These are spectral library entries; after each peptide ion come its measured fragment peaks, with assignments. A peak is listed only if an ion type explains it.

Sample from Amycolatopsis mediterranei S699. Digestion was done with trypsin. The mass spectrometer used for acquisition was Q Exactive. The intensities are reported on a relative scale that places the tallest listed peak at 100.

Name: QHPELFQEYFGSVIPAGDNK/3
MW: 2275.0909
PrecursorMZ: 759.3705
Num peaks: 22
249.099 4 b(2)-NH3+
261.156 16 y(2)+
341.146 7 int. PAGD
405.174 4 int. FQE
433.205 4 y(4)+
504.244 4 y(5)+
505.239 5 b(8)++
584.267 7 y(6)-NH3+
601.293 100 y(6)+
605.305 5 b(5)+
714.378 24 y(7)+
752.379 12 b(6)+
753.373 4 parent-H2O+++
813.442 6 y(8)+
880.429 8 b(7)+
957.487 22 y(10)+
991.452 5 b(8)-H2O+
992.442 17 b(8)-NH3+
1009.467 24 b(8)+
1104.573 8 y(11)+
1155.516 6 b(9)-NH3+
1172.529 14 b(9)+
Posterior probability: 99%